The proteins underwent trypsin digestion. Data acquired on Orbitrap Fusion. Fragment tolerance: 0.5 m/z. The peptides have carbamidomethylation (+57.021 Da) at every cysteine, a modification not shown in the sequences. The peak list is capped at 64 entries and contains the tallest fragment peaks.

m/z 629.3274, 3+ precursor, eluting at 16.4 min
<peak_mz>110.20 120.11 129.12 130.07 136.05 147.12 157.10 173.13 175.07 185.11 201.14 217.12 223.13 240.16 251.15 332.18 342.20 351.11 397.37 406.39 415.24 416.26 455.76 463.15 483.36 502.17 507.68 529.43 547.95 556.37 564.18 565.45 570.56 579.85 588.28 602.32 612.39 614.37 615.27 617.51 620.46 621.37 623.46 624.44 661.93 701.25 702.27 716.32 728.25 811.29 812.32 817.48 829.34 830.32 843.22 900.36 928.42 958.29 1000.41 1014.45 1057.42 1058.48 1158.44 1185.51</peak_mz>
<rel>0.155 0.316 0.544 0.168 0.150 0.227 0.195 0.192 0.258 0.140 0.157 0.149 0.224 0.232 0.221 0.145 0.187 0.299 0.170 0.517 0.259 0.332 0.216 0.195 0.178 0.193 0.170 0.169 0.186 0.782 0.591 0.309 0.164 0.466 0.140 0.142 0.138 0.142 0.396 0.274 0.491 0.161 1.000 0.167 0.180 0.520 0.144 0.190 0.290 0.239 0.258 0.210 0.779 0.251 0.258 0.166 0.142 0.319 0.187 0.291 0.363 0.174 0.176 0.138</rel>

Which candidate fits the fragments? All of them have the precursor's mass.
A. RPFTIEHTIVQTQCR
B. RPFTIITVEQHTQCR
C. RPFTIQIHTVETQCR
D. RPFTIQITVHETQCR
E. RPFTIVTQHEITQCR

The answer is B.

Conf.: 0.99
Fragment ions:
m/z 623.46: parent-H2O³⁺
m/z 829.34: y6
m/z 564.18: y4
m/z 129.12: a1
m/z 701.25: y5
m/z 406.39: b7-H2O²⁺
m/z 579.85: y9²⁺
m/z 615.27: b5
m/z 1057.42: y8
m/z 958.29: y7
m/z 120.11: immonium F
m/z 351.11: y5²⁺
m/z 728.25: b6
m/z 415.24: b7²⁺ or y6²⁺
m/z 175.07: y1
m/z 812.32: y6-NH3
m/z 830.32: y6 M+1
m/z 811.29: y6-H2O
m/z 455.76: b8-H2O²⁺
m/z 463.15: y3
m/z 502.17: b4
m/z 661.93: b11²⁺
m/z 1158.44: y9
m/z 1058.48: y8 M+1
m/z 529.43: b9²⁺ or y8²⁺
m/z 201.14: b3²⁺
m/z 702.27: y5 M+1
m/z 928.42: b8
m/z 1185.51: b10